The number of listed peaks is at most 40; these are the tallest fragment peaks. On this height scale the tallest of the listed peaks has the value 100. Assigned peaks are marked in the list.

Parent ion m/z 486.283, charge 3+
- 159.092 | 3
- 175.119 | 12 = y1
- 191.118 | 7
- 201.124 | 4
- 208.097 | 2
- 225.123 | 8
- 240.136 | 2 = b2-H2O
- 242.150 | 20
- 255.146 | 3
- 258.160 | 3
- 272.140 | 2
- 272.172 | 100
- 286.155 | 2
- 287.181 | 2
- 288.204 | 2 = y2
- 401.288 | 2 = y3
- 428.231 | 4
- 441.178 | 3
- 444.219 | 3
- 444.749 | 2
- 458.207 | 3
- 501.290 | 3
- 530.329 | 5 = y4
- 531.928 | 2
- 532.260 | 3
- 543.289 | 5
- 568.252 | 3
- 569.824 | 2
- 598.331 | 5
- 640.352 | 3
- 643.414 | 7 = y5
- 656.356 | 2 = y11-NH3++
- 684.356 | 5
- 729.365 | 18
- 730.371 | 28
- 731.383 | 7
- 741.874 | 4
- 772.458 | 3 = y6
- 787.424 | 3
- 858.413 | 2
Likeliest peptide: KEVAEKELELLR
Match confidence: fairly confident, 90%
Also possible: -
Theoretical neutral mass: 1455.8297 Da; Bond coverage: 6 of 11; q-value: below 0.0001; Species: Mus musculus; Order not fixed by the main ion series: K1-K6
Another precursor seems to contribute: IQWVGDPR/2 at m/z 485.76, with b2 242.150, y2 272.172, b3 428.231, y4 444.219, y5 543.289, y6 729.365

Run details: The origin of the sample is Mus musculus. The proteins had been digested by trypsin. Measured on Orbitrap Exploris 480 (HCD).